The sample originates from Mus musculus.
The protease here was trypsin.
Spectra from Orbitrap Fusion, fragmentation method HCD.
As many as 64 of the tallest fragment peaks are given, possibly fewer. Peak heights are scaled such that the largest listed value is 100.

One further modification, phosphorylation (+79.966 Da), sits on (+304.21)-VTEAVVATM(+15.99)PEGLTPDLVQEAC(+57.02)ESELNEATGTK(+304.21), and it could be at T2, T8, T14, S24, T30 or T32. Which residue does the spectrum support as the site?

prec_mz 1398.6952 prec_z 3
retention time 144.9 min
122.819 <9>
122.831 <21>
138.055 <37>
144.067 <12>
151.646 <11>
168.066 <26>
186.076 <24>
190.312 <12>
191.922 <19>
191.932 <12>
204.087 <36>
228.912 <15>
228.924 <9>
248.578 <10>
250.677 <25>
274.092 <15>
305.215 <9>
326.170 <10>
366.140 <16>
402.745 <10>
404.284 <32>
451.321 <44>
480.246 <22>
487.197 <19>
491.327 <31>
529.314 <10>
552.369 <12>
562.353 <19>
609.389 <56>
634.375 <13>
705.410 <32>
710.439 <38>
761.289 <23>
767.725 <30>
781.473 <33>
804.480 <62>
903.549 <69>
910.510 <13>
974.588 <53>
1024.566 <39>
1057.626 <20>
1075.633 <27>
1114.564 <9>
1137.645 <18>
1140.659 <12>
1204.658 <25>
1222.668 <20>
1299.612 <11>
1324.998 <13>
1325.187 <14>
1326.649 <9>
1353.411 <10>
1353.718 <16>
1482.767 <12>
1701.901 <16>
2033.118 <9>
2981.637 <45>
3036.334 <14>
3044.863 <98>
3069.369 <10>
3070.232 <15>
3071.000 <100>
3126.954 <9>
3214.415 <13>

Result: site T14, (+304.21)-VTEAVVATM(+15.99)PEGLT(+79.97)PDLVQEAC(+57.02)ESELNEATGTK(+304.21). The ion evidence from b8 at 1075.633 and b9 at 1222.668 matches a modified T14 and not a modification on T8. The site that agrees with y10 at 1353.718 and y11 at 1482.767 is T14 and not S24. Compatible with b5 at 804.480, b6 at 903.549 and b7 at 974.588: T14. Not compatible: T2.

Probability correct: 99%
Fragment annotation: b6 at 903.549 | b5 at 804.480 | y3 at 609.389 | b7 at 974.588 | y1 at 451.321 | y7 at 1024.566 | y4 at 710.439 | y5 at 781.473 | b4 at 705.410 | b1 at 404.284 | b8 at 1075.633 | b9-H2O at 1204.658 | b8-H2O at 1057.626 | b9 at 1222.668 | y8 at 1137.645 | y10 at 1353.718 | b14-H3PO4 at 1701.901 | b3 at 634.375 | y6 at 910.510 | y11 at 1482.767 | y2 at 552.369 | internal-PDL at 326.170 | whole tag at 305.215